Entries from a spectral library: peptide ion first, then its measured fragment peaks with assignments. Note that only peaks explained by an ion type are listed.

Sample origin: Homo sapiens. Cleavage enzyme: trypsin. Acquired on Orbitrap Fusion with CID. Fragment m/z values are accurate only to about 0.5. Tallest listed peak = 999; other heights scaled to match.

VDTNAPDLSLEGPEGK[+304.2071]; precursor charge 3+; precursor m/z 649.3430
MZ: 367.90; i: 173; ion: y4 2+ / MZ: 396.43; i: 213; ion: y5 2+ / MZ: 451.38; i: 86; ion: y1 / MZ: 460.85; i: 95; ion: y6 2+ / MZ: 483.22; i: 49; ion: b5-H2O / MZ: 501.27; i: 284; ion: b5 / MZ: 502.27; i: 64; ion: b5 13C / MZ: 508.36; i: 134; ion: y2 /
MZ: 509.29; i: 30; ion: y2 13C / MZ: 517.47; i: 300; ion: y7 2+ / MZ: 560.85; i: 425; ion: y8 2+ / MZ: 617.56; i: 52; ion: y9 2+ / MZ: 723.60; i: 999; ion: y11 2+ / MZ: 758.93; i: 65; ion: y12 2+ / MZ: 809.39; i: 43; ion: b8-NH3 / MZ: 826.44; i: 172; ion: b8 /
MZ: 827.43; i: 85; ion: b8 13C / MZ: 913.46; i: 64; ion: b9 / MZ: 914.40; i: 31; ion: b9 13C / MZ: 1026.52; i: 32; ion: b10 / MZ: 1155.67; i: 68; ion: b11 / MZ: 1156.60; i: 31; ion: b11 13C / MZ: 1212.67; i: 43; ion: b12
P(correct): 0.99